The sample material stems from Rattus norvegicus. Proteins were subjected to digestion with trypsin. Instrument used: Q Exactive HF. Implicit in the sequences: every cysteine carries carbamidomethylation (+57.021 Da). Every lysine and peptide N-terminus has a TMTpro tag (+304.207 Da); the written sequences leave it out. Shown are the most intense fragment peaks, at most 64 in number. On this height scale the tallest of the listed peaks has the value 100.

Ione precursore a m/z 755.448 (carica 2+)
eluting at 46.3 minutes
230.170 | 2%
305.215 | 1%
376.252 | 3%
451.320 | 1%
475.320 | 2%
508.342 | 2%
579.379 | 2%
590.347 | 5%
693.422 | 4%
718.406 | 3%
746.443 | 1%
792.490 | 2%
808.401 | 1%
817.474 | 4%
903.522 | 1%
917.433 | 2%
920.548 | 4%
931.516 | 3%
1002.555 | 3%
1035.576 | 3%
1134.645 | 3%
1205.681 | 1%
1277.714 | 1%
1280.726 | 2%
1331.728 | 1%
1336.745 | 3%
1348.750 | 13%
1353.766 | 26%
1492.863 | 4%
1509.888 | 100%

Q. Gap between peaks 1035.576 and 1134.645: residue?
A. The spacing of 99.069 matches valine (V), whose residue mass is 99.068.

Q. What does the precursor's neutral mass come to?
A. In daltons, 1508.881, from (m/z − 1.00728) × 2.

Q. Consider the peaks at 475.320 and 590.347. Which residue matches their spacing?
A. The step is 115.027; aspartate (D) has residue mass 115.027 and matches it.

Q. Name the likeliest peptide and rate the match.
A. AVDQVNAGK
Estimated confidence: very strong
Competing matches: none close

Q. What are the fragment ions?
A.
1509.89 → precursor
590.35 → b3
693.42 → y4
920.55 → y6
817.47 → b5
376.25 → b1
1035.58 → y7
718.41 → b4
1002.56 → b7
1134.65 → y8
931.52 → b6
508.34 → y2
579.38 → y3
475.32 → b2
792.49 → y5
746.44 → precursor-H2O++
451.32 → y1
305.22 → intact tag
903.52 → y6-NH3